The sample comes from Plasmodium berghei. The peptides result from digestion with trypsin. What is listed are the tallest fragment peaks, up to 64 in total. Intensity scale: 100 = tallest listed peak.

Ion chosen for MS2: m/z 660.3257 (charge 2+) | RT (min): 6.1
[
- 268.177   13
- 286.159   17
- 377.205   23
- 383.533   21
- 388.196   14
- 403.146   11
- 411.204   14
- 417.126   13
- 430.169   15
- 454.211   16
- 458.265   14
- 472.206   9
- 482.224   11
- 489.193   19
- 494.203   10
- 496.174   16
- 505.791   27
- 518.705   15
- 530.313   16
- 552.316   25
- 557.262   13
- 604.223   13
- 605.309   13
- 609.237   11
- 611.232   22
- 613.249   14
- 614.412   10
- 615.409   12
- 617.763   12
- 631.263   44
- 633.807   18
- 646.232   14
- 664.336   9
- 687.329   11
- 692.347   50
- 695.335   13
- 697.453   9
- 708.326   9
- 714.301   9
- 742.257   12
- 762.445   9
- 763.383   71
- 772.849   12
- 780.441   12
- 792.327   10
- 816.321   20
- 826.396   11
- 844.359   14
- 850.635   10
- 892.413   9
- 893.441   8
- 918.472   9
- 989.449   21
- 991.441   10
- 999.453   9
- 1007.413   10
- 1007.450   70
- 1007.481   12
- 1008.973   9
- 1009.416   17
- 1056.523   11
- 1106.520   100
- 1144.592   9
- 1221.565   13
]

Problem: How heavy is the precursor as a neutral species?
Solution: Neutral mass: 1318.637 Da; formula: (m/z − 1.00728) × 2.

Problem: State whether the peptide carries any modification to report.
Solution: Negative.

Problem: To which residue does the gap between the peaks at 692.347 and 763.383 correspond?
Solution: Measured gap 71.036 versus residue mass 71.037: a match to alanine (A).

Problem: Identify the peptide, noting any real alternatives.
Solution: VNVDEASEVTEK [near certain]

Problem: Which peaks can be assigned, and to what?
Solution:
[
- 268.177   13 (unknown)
- 286.159   17 (unknown)
- 377.205   23 (y3)
- 383.533   21 (unknown)
- 388.196   14 (unknown)
- 403.146   11 (DEAS internal)
- 411.204   14 (unknown)
- 417.126   13 (unknown)
- 430.169   15 (unknown)
- 454.211   16 (unknown)
- 458.265   14 (y4-H2O)
- 472.206   9 (unknown)
- 482.224   11 (unknown)
- 489.193   19 (unknown)
- 494.203   10 (unknown)
- 496.174   16 (unknown)
- 505.791   27 (unknown)
- 518.705   15 (unknown)
- 530.313   16 (unknown)
- 552.316   25 (unknown)
- 557.262   13 (b5)
- 604.223   13 (unknown)
- 605.309   13 (y5)
- 609.237   11 (unknown)
- 611.232   22 (unknown)
- 613.249   14 (unknown)
- 614.412   10 (unknown)
- 615.409   12 (unknown)
- 617.763   12 (unknown)
- 631.263   44 (unknown)
- 633.807   18 (unknown)
- 646.232   14 (unknown)
- 664.336   9 (unknown)
- 687.329   11 (unknown)
- 692.347   50 (y6)
- 695.335   13 (unknown)
- 697.453   9 (unknown)
- 708.326   9 (unknown)
- 714.301   9 (unknown)
- 742.257   12 (unknown)
- 762.445   9 (unknown)
- 763.383   71 (y7)
- 772.849   12 (unknown)
- 780.441   12 (unknown)
- 792.327   10 (unknown)
- 816.321   20 (unknown)
- 826.396   11 (unknown)
- 844.359   14 (b8)
- 850.635   10 (unknown)
- 892.413   9 (y8)
- 893.441   8 (unknown)
- 918.472   9 (unknown)
- 989.449   21 (y9-H2O)
- 991.441   10 (unknown)
- 999.453   9 (unknown)
- 1007.413   10 (unknown)
- 1007.450   70 (y9)
- 1007.481   12 (unknown)
- 1008.973   9 (unknown)
- 1009.416   17 (unknown)
- 1056.523   11 (unknown)
- 1106.520   100 (y10)
- 1144.592   9 (unknown)
- 1221.565   13 (unknown)
]

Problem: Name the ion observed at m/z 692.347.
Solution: Peak m/z 692.347 -> y6: the last 6 residues (SEVTEK), charge 1+.

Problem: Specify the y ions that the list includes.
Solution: y3, y5, y6, y7, y8, y9 and y10.

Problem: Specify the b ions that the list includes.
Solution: b5 and b8.

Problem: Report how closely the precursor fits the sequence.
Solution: Calc. m/z 660.3199, error +8.8 ppm.